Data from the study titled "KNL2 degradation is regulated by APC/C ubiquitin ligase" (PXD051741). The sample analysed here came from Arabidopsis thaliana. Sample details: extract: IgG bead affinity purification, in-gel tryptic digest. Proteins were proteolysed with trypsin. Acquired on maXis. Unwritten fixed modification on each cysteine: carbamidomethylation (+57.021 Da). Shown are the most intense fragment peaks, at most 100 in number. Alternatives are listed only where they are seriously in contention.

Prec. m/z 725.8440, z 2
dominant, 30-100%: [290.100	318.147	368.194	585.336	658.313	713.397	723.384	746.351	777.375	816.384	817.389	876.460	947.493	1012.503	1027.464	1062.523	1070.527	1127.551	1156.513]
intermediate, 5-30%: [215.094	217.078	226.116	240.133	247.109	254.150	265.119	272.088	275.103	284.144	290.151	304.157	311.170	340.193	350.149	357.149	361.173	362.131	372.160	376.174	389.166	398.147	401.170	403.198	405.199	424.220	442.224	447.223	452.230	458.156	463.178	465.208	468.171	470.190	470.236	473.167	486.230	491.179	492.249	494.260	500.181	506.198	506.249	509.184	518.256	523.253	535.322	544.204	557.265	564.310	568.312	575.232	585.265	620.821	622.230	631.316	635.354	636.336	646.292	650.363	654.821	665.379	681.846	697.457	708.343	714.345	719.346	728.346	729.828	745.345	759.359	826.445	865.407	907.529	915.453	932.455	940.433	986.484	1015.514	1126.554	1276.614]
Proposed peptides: {"SSDVDAYQPALER": 0.99}
Mods: none
Formula: C61H95N17O24
Precursor mass error: -0.1 ppm
Observed mass: 1449.673 Da
Annotation: y2 304.157 | y5 585.336 | y6 713.397 | y7 876.460 | y8 947.493 | y9 1062.523 | y11 1276.614 | b3 290.100 | b4 389.166 | b6 575.232 | y5-NH3 568.312 | y9-NH3++ 523.253 | b3-H2O 272.088 | a4 361.173 | int(DVDA) 401.170
Probable co-eluting peptide: EYESYGDITESR, 2+, precursor 724.81. Ions: b4 509.184 | y7 777.375 | y8 940.433 | y9 1027.464 | y10 1156.513